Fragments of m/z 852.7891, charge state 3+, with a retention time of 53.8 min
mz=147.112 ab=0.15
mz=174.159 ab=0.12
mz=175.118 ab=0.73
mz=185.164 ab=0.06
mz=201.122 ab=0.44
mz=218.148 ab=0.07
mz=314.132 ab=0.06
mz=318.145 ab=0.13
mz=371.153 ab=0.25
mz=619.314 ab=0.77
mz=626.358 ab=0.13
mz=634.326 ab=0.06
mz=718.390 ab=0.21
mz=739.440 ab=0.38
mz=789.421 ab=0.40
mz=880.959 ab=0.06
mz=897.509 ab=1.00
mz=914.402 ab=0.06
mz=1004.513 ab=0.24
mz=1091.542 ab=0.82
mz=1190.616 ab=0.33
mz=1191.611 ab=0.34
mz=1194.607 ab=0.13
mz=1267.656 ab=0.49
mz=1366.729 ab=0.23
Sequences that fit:
  RLQEVLGTPTDGVVSSQAVSWQAK	very strong
Modified residues: none
Elemental formula: C111H182N32O37
Theoretical neutral mass: 2555.3344 Da
Precursor error: +4.3 ppm
Backbone bonds with an ion: 12 of 23
Neutral mass: 2555.345 Da
Stretches of unproven order: R1-V5, G7-T8, P9-G12, S16-Q17, S20-Q22
Peak identities: 147.112 = y1 +K; 218.148 = y2 +A; 619.314 = y5 +SWQ; 718.390 = y6 +V; 789.421 = y7 +A; 1004.513 = y9 +SQ; 1091.542 = y10 +S; 1190.616 = y11 +V; 626.358 = b5; 739.440 = b6 +L; 897.509 = b8 +GT; 1267.656 = b12; 634.326 = b12^2+; 1366.729 = b13 +V; 201.122 = y2-NH3; 1191.611 = y23-H2O^2+; 314.132 = int(PTD); 371.153 = int(PTDG)

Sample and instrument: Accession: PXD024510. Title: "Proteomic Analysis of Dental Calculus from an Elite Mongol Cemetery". Conditions of this sample: organism: Homo sapiens; material: dental calculus (archaeological); extract: SP3 protein extraction, trypsin digest. Protease: trypsin. Measurements were performed with Q Exactive as the instrument.